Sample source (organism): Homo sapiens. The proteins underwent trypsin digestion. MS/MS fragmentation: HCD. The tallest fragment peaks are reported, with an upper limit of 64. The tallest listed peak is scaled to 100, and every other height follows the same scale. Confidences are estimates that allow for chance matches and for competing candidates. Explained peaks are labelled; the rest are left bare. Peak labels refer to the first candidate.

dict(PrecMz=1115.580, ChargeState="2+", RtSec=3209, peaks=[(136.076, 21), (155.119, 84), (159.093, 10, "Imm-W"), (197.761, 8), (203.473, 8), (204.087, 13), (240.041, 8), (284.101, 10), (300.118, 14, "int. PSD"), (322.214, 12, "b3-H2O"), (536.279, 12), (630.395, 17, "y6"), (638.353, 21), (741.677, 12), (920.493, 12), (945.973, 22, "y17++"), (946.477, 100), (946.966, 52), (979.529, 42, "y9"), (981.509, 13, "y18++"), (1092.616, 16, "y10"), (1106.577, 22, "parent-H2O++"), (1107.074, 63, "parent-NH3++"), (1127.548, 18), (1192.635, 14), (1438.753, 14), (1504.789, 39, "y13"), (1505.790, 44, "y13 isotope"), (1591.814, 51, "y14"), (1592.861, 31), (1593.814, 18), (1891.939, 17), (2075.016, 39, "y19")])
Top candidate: [+42.0106]-LLAPSDSPEWLSFDVTGVVR
Certainty: 0.90
PTMs: acetylation on the N-terminus
Elemental formula: C102H156N24O32
Monoisotopic mass: 2229.1317 Da
Cleavages seen: 8 of 19
Protein match: Transforming growth factor beta-1 proprotein (TGFB1, P01137)
Position in protein: 186-205
Organism: Homo sapiens